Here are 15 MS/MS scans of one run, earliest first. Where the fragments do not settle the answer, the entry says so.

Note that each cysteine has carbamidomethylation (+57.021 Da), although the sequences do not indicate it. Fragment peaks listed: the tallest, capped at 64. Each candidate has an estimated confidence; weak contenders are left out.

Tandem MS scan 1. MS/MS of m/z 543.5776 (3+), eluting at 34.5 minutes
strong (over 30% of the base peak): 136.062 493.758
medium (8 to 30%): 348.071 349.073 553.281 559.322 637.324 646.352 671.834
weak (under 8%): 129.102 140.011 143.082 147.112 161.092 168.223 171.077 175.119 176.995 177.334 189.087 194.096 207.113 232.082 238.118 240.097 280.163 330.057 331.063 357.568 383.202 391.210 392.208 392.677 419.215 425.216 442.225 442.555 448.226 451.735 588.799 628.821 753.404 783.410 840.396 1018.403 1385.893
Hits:
  STS[+79.9663]PAGQHHSPISSR 99%
Species: Homo sapiens
Observed mass: 1627.711 Da
Order taken from the database: S1-T2, G6-H8, P11-S14
Fragment ions:
ion	m/z
y1	175.119
y5	559.322
y5^2+	280.163
y6	646.352
y7	783.410
y7^2+	392.208
y10^2+	553.281
y11^2+	588.799
y12^2+	637.324
y12^3+	425.216
b2	189.087
y7-H2O^2+	383.202
y8-H2O^2+	451.735
y13-H3PO4^2+	671.834
b2-H2O	171.077
a2	161.092

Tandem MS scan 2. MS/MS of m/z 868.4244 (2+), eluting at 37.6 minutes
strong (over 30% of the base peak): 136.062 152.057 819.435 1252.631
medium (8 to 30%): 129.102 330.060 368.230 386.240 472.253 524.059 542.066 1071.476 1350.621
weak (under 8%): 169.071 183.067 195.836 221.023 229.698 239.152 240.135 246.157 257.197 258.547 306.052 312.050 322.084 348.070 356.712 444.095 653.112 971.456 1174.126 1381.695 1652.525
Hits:
  KKEPAITSQNS[+79.9663]PEAR 60%
  KKEPAITS[+79.9663]QNSPEAR 20%
  KKEPAIT[+79.9663]SQNSPEAR 10%
These differ only in where the modification sits.
Species: Homo sapiens
Observed mass: 1734.834 Da
Fragment ions for the leading candidate:
ion	m/z
y2	246.157
y4	472.253
b2	257.197
b3	386.240
y9-H3PO4	971.456
y12-H3PO4	1252.631
b3-H2O	368.230
precursor-H3PO4^2+	819.435

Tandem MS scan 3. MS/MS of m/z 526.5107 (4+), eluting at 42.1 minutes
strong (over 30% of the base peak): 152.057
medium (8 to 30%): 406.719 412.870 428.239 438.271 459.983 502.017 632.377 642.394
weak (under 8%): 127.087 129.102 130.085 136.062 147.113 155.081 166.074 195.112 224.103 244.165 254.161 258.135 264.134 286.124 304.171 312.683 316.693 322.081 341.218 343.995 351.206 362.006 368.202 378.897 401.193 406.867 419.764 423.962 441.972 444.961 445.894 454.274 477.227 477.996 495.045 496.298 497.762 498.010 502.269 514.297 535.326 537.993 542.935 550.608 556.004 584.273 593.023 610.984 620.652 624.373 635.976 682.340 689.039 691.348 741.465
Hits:
  RPNKQEESES[+79.9663]PVERPLK 90%
  RPNKQEES[+79.9663]ESPVERPLK 5%
These differ only in where the modification sits.
Species: Homo sapiens
Observed mass: 2102.014 Da
Order taken from the database: R1-P2, E6-S10, E13-L16
Fragment ions for the leading candidate:
ion	m/z
y1	147.113
y5	642.394
y6	741.465
y7^2+	419.764
b2	254.161
b3	368.202
b4	496.298
b5^2+	312.683
y1-H2O	129.102
y1-NH3	130.085
y8-H3PO4^2+	454.274
y12-H3PO4^2+	691.348
b5-NH3^2+	304.171
b10-H3PO4^2+	584.273
b12-H3PO4^2+	682.340
precursor-H3PO4^4+	502.017
precursor-H3PO4^4+ isotope	502.269

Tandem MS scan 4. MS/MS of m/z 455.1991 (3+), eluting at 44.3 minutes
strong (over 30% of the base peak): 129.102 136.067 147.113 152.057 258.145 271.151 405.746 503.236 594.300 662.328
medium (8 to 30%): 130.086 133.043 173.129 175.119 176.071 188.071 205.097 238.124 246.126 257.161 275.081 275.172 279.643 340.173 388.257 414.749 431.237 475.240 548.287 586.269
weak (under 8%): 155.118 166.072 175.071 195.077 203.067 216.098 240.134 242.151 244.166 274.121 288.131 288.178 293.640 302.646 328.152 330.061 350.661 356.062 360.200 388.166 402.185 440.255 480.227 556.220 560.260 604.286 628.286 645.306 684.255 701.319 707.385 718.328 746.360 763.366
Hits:
  RNS[+79.9663]YTNCLQK 99%
Species: Homo sapiens
Observed mass: 1362.575 Da
Order taken from the database: R1-N2, S3-Y4
Fragment ions:
ion	m/z
y1	147.113
y2	275.172
y3	388.257
y4	548.287
y5	662.328
y6	763.366
b2	271.151
y1-H2O	129.102
y1-NH3	130.086
y2-H2O	257.161
y2-NH3	258.145
y5-NH3	645.306
y6-NH3	746.360
b3-H3PO4	340.173
b4-H3PO4	503.236
b5-H3PO4	604.286
b5-H2O	684.255
b5-H3PO4^2+	302.646
b6-H3PO4	718.328
b9-H3PO4^2+	560.260
internal NCL	388.166
imm C(cam)	133.043

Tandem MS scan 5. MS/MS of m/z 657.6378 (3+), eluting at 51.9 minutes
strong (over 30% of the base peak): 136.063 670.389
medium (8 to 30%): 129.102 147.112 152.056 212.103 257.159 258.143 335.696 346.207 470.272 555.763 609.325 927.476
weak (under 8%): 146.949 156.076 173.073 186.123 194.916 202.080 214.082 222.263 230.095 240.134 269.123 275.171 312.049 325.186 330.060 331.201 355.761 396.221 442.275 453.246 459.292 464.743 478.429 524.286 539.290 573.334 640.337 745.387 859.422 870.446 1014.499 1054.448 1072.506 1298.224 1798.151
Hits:
  KQNVSTSNSGS[+79.9663]MPNLAQK 90%
  KQNVSTSNS[+79.9663]GSMPNLAQK 5%
These differ only in where the modification sits.
Species: Homo sapiens
Observed mass: 1969.892 Da
Order taken from the database: K1-Q2, N3-V4, S5-S7, S9-M12
Fragment ions for the leading candidate:
ion	m/z
y1	147.112
y2	275.171
y3	346.207
y4	459.292
y5	573.334
y6	670.389
y6^2+	335.696
b2	257.159
b4	470.272
b7	745.387
b8	859.422
y1-H2O	129.102
y2-NH3	258.143
y8-H3PO4	870.446
y9-H3PO4	927.476
y10-H3PO4	1014.499
b2-NH3	240.134
b4-NH3	453.246
b5-H2O	539.290
b6-H2O	640.337
b11-H3PO4	1072.506
a4	442.275
internal SN	202.080
internal PN	212.103
internal PNL	325.186
internal PNLA	396.221
internal PNLAQ	524.286

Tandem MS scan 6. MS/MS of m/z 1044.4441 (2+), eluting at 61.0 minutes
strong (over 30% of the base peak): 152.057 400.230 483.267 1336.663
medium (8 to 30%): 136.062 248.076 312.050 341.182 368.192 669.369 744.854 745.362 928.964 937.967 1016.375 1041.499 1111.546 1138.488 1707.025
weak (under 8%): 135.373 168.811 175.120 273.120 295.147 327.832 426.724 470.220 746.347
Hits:
  QGSITS[+79.9663]PQANEQSVT[+79.9663]PQR 85%
Species: Homo sapiens
Observed mass: 2086.874 Da
Order taken from the database: Q1-S3, I4-A9, N10-T15, P16-Q17
Fragment ions:
ion	m/z
y1	175.120
y3	400.230
y9	1138.488
b3	273.120
y4-H3PO4	483.267
y6-H3PO4	669.369
y10-H3PO4	1111.546
y12-H3PO4	1336.663
b4-H2O	368.192
b5-NH3	470.220

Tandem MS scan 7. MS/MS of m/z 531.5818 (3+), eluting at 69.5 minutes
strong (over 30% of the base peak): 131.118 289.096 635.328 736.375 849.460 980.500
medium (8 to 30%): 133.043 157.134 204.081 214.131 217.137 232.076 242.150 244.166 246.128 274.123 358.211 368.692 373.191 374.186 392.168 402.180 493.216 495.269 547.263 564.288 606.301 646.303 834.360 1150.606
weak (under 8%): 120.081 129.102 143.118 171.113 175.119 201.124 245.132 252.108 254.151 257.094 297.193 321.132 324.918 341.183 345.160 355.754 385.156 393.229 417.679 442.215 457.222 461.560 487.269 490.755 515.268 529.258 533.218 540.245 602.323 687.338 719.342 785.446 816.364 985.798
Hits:
  LCAGIMITAS[+79.9663]HNPK 95%
Species: Homo sapiens
Observed mass: 1591.724 Da
Order taken from the database: L1-C2, T8-S10, P13-K14
Fragment ions:
ion	m/z
y2	244.166
y3	358.211
y4	495.269
y7	834.360
y7^2+	417.679
b2	274.123
b3	345.160
b4	402.180
b5	515.268
b6	646.303
y1-H2O	129.102
y3-NH3	341.183
y5-H3PO4	564.288
y6-H3PO4	635.328
y7-H3PO4	736.375
y7-H3PO4^2+	368.692
y8-H3PO4	849.460
y9-H3PO4	980.500
y9-H3PO4^2+	490.755
y11-H3PO4	1150.606
a2	246.128
a4	374.186
a5	487.269
internal GI-CO	143.118
internal GI	171.113
internal CA-CO	204.081
internal IM-CO	217.137
internal CA	232.076
internal AGI	242.150
internal IM	245.132
internal HN	252.108
internal CAG	289.096
internal AGIM	373.191
imm C(cam)	133.043

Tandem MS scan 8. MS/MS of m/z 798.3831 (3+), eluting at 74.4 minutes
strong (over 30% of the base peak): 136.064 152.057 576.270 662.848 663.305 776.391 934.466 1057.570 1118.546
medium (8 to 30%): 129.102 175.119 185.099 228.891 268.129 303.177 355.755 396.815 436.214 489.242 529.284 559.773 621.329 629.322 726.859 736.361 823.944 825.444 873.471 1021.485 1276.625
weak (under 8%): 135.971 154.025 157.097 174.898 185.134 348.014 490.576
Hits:
  IATQSQITPPGT[+79.9663]PSSALSSGEQR 70%
  IATQSQIT[+79.9663]PPGTPSSALSSGEQR 25%
These differ only in where the modification sits.
Species: Homo sapiens
Observed mass: 2392.127 Da
Fragment ions for the leading candidate:
ion	m/z
y1	175.119
y2	303.177
y4	489.242
y5	576.270
y6	663.305
y7	776.391
y9	934.466
y10	1021.485
y11	1118.546
y11^2+	559.773
b6	629.322
y15-H3PO4^2+	726.859
b8-H2O	825.444

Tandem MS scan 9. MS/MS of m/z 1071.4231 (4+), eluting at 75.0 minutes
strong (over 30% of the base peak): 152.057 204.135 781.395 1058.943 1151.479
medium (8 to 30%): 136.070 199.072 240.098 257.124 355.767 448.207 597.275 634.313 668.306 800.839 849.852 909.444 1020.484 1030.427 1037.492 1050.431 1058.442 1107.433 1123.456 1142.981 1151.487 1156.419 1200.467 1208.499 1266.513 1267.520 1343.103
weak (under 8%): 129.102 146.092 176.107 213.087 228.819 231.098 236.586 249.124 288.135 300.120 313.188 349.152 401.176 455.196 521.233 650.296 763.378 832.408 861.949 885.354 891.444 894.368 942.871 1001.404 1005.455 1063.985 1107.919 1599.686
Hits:
  FTGYQAIQQQSSSETEGEGGNTADAS[+79.9663]S[+79.9663]EEEGDRVEEDGK 55%
  FTGYQAIQQQSSSETEGEGGNT[+79.9663]ADAS[+79.9663]SEEEGDRVEEDGK 15%
  FTGYQAIQQQSSSETEGEGGNT[+79.9663]ADASS[+79.9663]EEEGDRVEEDGK 15%
These differ only in where the modification sits.
Species: Homo sapiens
Observed mass: 4281.663 Da
Fragment ions for the leading candidate:
ion	m/z
y2	204.135
y4	448.207
y7	832.408
y21^2+	1156.419
b2	249.124
b5	597.275
b6	668.306
b7	781.395
b8	909.444
b9	1037.492
y1-H2O	129.102
y17-H3PO4^2+	942.871
y21-H3PO4^2+	1107.433
y23-H3PO4^2+	1200.467
b3-H2O	288.135
b6-H2O	650.296
b7-H2O	763.378
b8-H2O	891.444
b9-NH3	1020.484
internal QAI	313.188
internal GYQ	349.152

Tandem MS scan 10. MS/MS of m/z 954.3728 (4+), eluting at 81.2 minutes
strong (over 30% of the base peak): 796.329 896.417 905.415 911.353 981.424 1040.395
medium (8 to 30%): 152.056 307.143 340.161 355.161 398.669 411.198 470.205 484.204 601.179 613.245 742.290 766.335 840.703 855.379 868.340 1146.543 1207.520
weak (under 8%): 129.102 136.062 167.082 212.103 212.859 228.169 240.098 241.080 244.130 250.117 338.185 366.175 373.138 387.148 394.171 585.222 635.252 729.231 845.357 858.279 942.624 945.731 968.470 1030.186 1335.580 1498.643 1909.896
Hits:
  GSAPHSESDLPEQEEEILGS[+79.9663]DDDEQEDPNDYCK 90%
Species: Homo sapiens
Observed mass: 3813.462 Da
Order taken from the database: G1-D9, P11-E12, E14-Q25, P28-D30, C32-K33
Fragment ions:
ion	m/z
y2	307.143
y3	470.205
y6	796.329
y6^2+	398.669
y7	911.353
y8	1040.395
b9	868.340
b10	981.424
b12	1207.520
b13	1335.580
y1-H2O	129.102
internal PN	212.103
internal PEQ	355.161
internal EQE	387.148
internal PEQE	484.204
internal PEQEE	613.245
internal PEQEEE	742.290

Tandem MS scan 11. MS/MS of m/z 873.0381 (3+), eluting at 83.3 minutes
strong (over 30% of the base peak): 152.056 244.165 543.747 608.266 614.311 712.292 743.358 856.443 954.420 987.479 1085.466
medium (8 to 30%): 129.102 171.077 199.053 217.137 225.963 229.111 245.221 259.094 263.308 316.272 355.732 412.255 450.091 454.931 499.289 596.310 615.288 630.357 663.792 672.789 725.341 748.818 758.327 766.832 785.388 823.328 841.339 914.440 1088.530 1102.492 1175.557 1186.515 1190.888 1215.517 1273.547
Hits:
  SKDHFGLEGDEESTMLEDSVS[+79.9663]PK 98%
Species: Homo sapiens
Observed mass: 2616.092 Da
Order taken from the database: S1-F5, G6-L7, G9-D10, D18-S21, P22-K23
Fragment ions:
ion	m/z
y2	244.165
y6	712.292
y7	841.339
y8	954.420
y9	1085.466
y10	1186.515
y11	1273.547
b5	615.288
b7	785.388
b8	914.440
b10^2+	543.747
b11	1215.517
b11^2+	608.266
b12^2+	672.789
b14^2+	766.832
y1-H2O	129.102
y4-H3PO4	412.255
y5-H3PO4	499.289
y6-H3PO4	614.311
y7-H3PO4	743.358
y7-H2O	823.328
y8-H3PO4	856.443
y9-H3PO4	987.479
y10-H3PO4	1088.530
y11-H3PO4	1175.557
b12-H2O^2+	663.792
b14-NH3^2+	758.327
internal EE	259.094

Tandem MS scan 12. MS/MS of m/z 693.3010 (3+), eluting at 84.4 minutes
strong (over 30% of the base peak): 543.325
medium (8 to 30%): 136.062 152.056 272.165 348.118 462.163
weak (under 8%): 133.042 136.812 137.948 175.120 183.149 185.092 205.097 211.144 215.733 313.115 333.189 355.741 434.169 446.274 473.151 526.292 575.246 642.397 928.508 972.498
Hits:
  S[+79.9663]YDNLTTACDNTVPLASR 95%
Species: Homo sapiens
Observed mass: 2076.881 Da
Order taken from the database: S1-C9, D10-T12, A16-S17
Fragment ions:
ion	m/z
y1	175.120
y3	333.189
y4	446.274
y5	543.325
y5^2+	272.165
y6	642.397
y9	972.498
y5-NH3	526.292
b3-H3PO4	348.118
b4-H3PO4	462.163
b5-H3PO4	575.246
internal PL-CO	183.149
internal PL	211.144
internal TTAC	434.169
imm C(cam)	133.042

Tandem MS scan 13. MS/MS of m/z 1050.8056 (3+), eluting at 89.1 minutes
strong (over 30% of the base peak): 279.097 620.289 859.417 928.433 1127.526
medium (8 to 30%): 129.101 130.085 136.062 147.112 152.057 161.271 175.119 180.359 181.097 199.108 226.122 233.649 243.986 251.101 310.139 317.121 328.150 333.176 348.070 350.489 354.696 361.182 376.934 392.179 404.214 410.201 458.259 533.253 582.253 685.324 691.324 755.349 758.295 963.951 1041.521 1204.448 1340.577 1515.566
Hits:
  VEGSPTEEANLPTELQDNSLS[+79.9663]PAASEAGEK 90%
Species: Homo sapiens
Observed mass: 3149.395 Da
Order taken from the database: V1-L11, P12-D17, N18-S21, P22-A23, G28-E29
Fragment ions:
ion	m/z
y1	147.112
y3	333.176
y4	404.214
y5	533.253
y6	620.289
y7	691.324
y9	859.417
y13	1340.577
b11	1127.526
y1-H2O	129.101
y1-NH3	130.085
y10-H3PO4	928.433
y11-H3PO4	1041.521
internal PT-H2O	181.097
internal PT	199.108
internal PTE-H2O	310.139
internal PTE	328.150

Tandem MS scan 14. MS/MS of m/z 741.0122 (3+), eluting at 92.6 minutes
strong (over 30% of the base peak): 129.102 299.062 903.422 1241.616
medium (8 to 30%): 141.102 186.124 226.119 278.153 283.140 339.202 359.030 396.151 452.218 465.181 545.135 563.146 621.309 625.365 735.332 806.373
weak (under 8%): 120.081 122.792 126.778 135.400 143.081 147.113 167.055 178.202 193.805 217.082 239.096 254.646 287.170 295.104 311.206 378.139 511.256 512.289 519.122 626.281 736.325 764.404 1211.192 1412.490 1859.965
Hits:
  [-17.0265]-QNS[+79.9663]TSLTGKPGALPANLDDMK 70%
  [-17.0265]-QNST[+79.9663]SLTGKPGALPANLDDMK 10%
  [-17.0265]-QNSTS[+79.9663]LTGKPGALPANLDDMK 5%
These differ only in where the modification sits.
Species: Homo sapiens
Observed mass: 2220.015 Da
Fragment ions for the leading candidate:
ion	m/z
y1	147.113
y2	278.153
y6	735.332
y7	806.373
y8	903.422
y8^2+	452.218
y12	1241.616
y12^2+	621.309
y15^2+	764.404
y1-H2O	129.102
b3-H3PO4	295.104
b4-H3PO4	396.151
b5-H2O	563.146
internal GK	186.124
internal PGA	226.119
internal PAN	283.140
internal TGK	287.170
internal PGAL	339.202
internal PANLDD	626.281

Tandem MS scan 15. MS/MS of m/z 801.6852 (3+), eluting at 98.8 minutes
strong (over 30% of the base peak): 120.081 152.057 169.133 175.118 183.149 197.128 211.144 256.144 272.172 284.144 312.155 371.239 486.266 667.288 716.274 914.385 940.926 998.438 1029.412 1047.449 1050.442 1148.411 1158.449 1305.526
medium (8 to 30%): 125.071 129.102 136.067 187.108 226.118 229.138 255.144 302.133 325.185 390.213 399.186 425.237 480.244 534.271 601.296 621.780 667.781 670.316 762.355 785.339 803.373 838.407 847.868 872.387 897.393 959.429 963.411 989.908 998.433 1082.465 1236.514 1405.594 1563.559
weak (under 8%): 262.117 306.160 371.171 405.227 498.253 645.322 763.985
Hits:
  LPVDSVFNKFEDEDS[+79.9663]DDVPR 99%
Species: Homo sapiens
Observed mass: 2402.034 Da
Order taken from the database: V3-D4, S5-S15
Fragment ions:
ion	m/z
y1	175.118
y2	272.172
y3	371.239
y4	486.266
y5	601.296
y16^2+	989.908
y19^3+	763.985
b2	211.144
b4	425.237
y2-NH3	255.144
y6-H3PO4	670.316
y7-H3PO4	785.339
y8-H3PO4	914.385
y9-H3PO4	1029.412
y10-H3PO4	1158.449
y11-H3PO4	1305.526
y14-H3PO4^2+	847.868
y15-H3PO4^2+	897.393
y16-H3PO4^2+	940.926
y17-H3PO4^2+	998.433
a2	183.149
internal PV-CO	169.133
internal SV	187.108
internal PV	197.128
internal FN	262.117
internal VDS	302.133
internal PVD	312.155
internal FNK	390.213
internal PVDS	399.186
internal PVDSV	498.253
internal PVDSVF	645.322
imm F	120.081

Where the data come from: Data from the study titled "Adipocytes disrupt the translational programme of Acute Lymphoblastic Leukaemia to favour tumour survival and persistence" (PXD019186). Source organism: Homo sapiens. The study asks how bone marrow adipocytes change the signalling of acute lymphoblastic leukaemia cells. Nalm-6 cells were co-cultured with 3T3-L1 adipocytes or pre-adipocytes for 24 or 72 h, then profiled by label-free phosphoproteomics. There were two biological replicates per condition, each injected twice. The sample: strain: Nalm-6; material: leukaemia cells isolated from co-culture; health: acute lymphoblastic leukaemia; medium: RPMI 1640 with 10% FBS; extract: phosphopeptides (TiO2 enrichment). Cleavage enzyme: trypsin. The peptides were measured on Q Exactive.